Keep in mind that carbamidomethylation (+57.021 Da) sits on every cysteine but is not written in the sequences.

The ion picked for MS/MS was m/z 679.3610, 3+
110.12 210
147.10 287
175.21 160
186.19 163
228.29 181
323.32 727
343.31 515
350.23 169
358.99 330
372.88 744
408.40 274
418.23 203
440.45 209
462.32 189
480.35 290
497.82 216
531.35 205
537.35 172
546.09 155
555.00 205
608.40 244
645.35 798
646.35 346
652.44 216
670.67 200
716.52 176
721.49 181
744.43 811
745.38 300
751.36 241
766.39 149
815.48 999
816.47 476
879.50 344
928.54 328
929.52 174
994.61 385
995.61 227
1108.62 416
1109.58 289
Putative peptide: RNM(ox)INVALNN(deam)GTLQHPVK (confidence 90%)
Modified residues: oxidation on M3 and deamidation on N10; Elemental formula: C86H146N28O27S; Calculated mass: 2035.0633 Da; Cleavages seen: 13 of 17; Neutral mass: 2035.061 Da
Peaks accounted for:
  147.10 y1 +K
  343.31 y3 +PV
  480.35 y4 +H
  608.40 y5 +Q
  721.49 y6 +L
  879.50 y8 +GT
  440.45 y8 2+
  994.61 y9 +N(deam)
  497.82 y9 2+
  1108.62 y10 +N
  555.00 y10 2+
  418.23 b3 +RNM(ox)
  531.35 b4 +I
  645.35 b5 +N
  323.32 b5 2+
  744.43 b6 +V
  372.88 b6 2+
  815.48 b7 +A
  408.40 b7 2+
  928.54 b8 +L
  228.29 y2-H2O
  462.32 y4-H2O
  716.52 a6
  110.12 H immonium
  646.35 b5 isotope
  745.38 b6 isotope
  816.47 b7 isotope
  929.52 b8 isotope
  995.61 y9 isotope
  1109.58 y10 isotope

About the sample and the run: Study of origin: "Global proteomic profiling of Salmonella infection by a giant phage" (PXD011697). Taxonomy: Salmonella phage SPN3US. Digestion enzyme: trypsin. Measurements were performed with Orbitrap Fusion Lumos as the instrument. Fragments were measured at unit resolution, so match them within 0.5 m/z.